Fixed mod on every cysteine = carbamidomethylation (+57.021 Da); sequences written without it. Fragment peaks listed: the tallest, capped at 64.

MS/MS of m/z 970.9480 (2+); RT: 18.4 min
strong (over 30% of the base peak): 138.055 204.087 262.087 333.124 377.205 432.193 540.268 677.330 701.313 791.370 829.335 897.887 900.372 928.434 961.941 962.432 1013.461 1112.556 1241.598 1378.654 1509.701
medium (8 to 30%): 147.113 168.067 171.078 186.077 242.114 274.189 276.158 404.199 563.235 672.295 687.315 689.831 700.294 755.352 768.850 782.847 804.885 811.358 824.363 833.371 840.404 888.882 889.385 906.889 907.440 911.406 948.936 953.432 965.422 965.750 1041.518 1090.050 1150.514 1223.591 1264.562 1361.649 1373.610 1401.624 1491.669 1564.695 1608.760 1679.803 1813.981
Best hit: TCAVMHEALHNHYTEK, probability 0.99
Modified residues: only the fixed ones
Formula: C82H125N25O26S2
Matched intensity: 79%
Backbone bonds with an ion: 14 of 15
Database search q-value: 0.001
Specificity: one end was not made by the enzyme
Stretches of unproven order: T1-C2
Fragment assignments: 147.113 -> y1, 262.087 -> b2, 276.158 -> y2, 333.124 -> b3, 377.205 -> y3, 404.199 -> a4, 432.193 -> b4, 540.268 -> y4, 563.235 -> b5, 672.295 -> a6, 677.330 -> y5, 689.831 -> y11(2+), 700.294 -> b6, 701.313 -> b12(2+), 755.352 -> y12(2+), 782.847 -> b13(2+), 791.370 -> y6, 804.885 -> y13(2+), 824.363 -> b14-H2O(2+), 829.335 -> b7, 833.371 -> b14(2+), 840.404 -> y14(2+), 888.882 -> b15-H2O(2+), 889.385 -> b15-NH3(2+), 897.887 -> b15(2+), 900.372 -> b8, 911.406 -> y7-NH3, 928.434 -> y7, 961.941 -> prec-H2O(2+), 962.432 -> prec-NH3(2+), 1013.461 -> b9, 1041.518 -> y8, 1112.556 -> y9, 1150.514 -> b10, 1223.591 -> y10-H2O, 1241.598 -> y10, 1264.562 -> b11, 1378.654 -> y11, 1401.624 -> b12, 1509.701 -> y12, 1564.695 -> b13, 1608.760 -> y13, 1679.803 -> y14

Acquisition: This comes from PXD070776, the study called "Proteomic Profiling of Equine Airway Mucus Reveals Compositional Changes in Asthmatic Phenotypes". Sample organism: Equus caballus. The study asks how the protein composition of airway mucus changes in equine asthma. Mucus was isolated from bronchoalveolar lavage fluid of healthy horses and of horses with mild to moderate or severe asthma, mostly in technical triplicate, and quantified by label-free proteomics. Recorded for this sample: material: airway mucus from bronchoalveolar lavage fluid; extract: Alcian Blue precipitated mucus pellet, FASP tryptic digest. The digest was prepared with trypsin. Fragment spectra were generated by HCD and measured on Q Exactive HF.